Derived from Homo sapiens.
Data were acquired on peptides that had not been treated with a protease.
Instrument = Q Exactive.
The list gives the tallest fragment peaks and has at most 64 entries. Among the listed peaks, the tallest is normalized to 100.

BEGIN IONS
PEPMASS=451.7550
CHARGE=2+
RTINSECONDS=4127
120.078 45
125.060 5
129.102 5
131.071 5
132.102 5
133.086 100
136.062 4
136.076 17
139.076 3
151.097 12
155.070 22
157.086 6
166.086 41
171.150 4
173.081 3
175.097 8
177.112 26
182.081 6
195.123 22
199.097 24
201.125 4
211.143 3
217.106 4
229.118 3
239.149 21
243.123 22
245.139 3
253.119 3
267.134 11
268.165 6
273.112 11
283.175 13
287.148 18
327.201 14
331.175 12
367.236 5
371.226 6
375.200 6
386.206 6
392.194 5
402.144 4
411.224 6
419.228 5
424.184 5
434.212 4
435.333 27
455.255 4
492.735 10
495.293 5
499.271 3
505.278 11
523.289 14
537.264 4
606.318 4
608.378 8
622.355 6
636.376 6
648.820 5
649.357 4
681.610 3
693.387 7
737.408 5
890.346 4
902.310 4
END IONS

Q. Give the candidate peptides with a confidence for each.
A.
1. LPGGPTLTF (highly likely)

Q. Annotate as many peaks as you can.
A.
- 166.086: y1
- 267.134: y2
- 211.143: b2
- 268.165: b3
- 523.289: b6
- 636.376: b7
- 737.408: b8
- 505.278: b6-H2O
- 495.293: a6
- 608.378: a7
- 120.078: imm F

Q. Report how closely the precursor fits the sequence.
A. Referenced to the computed m/z of 451.7527, the error is +5.0 ppm.

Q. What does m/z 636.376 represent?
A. m/z 636.376, ion b7, the first 7 residues (LPGGPTL), charge 1+.

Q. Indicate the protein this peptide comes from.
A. Suppressor of SWI4 1 homolog (PPAN, Q9NQ55), residues 102 to 110.